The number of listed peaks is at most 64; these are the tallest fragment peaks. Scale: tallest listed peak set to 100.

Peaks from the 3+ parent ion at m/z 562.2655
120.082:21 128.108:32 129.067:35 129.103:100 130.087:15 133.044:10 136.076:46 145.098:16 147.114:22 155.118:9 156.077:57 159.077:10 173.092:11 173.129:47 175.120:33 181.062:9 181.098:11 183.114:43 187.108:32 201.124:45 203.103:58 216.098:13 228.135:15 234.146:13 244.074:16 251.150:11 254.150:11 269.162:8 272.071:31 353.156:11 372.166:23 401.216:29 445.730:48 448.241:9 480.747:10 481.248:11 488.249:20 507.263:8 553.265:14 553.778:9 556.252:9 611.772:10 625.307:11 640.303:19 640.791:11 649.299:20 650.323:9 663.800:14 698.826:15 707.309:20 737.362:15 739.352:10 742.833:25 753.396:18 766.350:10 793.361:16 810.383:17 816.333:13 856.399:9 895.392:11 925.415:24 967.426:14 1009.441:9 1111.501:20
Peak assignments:
175.120 y1
401.216 y3
488.249 y4
625.307 y5
739.352 y6
810.383 y7
925.415 y8
1111.501 y9
556.252 y9^2+
663.800 y11^2+
707.309 y12^2+
742.833 y13^2+
793.361 y14^2+
201.124 b2
611.772 y10-NH3^2+
183.114 b2-H2O
254.150 b3-H2O
173.129 a2
Putative IDs:
#1 VTASSQWDANHSPER - 99%
Monoisotopic mass: 1683.7601 Da; Precursor error: +8.6 ppm; Intensity explained: 31%; Neutral mass: 1683.775 Da

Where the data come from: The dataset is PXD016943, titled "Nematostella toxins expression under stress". The origin of the sample is Nematostella vectensis. Sample conditions: material: whole polyps (3 females pooled); strain: North Carolina population; treatment: control (20 °C, normal conditions). enzyme=trypsin. Fragment spectra were generated by HCD and measured on Q Exactive.